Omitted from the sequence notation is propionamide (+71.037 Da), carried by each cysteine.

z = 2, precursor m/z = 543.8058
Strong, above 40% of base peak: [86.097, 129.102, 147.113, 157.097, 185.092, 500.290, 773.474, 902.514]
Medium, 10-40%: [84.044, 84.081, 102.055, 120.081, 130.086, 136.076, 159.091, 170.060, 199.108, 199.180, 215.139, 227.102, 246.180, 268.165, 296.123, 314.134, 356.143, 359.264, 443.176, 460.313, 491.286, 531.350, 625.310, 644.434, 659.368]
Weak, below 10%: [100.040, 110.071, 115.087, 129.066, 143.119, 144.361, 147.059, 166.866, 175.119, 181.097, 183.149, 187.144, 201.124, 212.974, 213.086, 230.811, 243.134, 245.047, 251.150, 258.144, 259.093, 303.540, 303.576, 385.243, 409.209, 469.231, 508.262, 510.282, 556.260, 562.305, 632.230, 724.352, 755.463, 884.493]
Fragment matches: 147.113: y1 +K, 246.180: y2 +V, 359.264: y3 +L, 460.313: y4 +T, 531.350: y5 +A, 644.434: y6 +L, 773.474: y7 +E, 902.514: y8 +E, 500.290: y9^2+ +P, 185.092: b2 +SP, 314.134: b3 +E, 443.176: b4 +E, 556.260: b5 +L, 129.102: y1-H2O, 130.086: y1-NH3, 755.463: y7-H2O, 491.286: y9-H2O^2+, 296.123: b3-H2O, 157.097: a2, 187.144: internal TL-CO, 199.108: internal PE-CO, 215.139: internal TL, 227.102: internal PE, 243.134: internal EL, 259.093: internal EE, 356.143: internal PEE, 385.243: internal ATLV, 469.231: internal PEEL, 84.044: Imm-E-H2O, 84.081: Imm-K-NH3, 86.097: Imm-L/I, 102.055: Imm-E
Best candidate: SPEELATLVK (0.99)
Calculated mass: 1085.5968 Da; Matched intensity: 76%; Measured neutral mass: 1085.597 Da; Order not shown by the fragments: none

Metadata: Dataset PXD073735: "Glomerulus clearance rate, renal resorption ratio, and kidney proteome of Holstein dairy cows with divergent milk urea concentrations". Sample from Bos taurus. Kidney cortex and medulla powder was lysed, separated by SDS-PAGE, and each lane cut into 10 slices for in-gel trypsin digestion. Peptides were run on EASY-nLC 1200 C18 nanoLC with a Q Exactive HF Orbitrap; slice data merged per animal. Sample details: strain: German Holstein; material: kidney cortex and medulla; medium: total mixed ration, 15% crude protein. Proteolysis: trypsin. Source instrument: Q Exactive HF.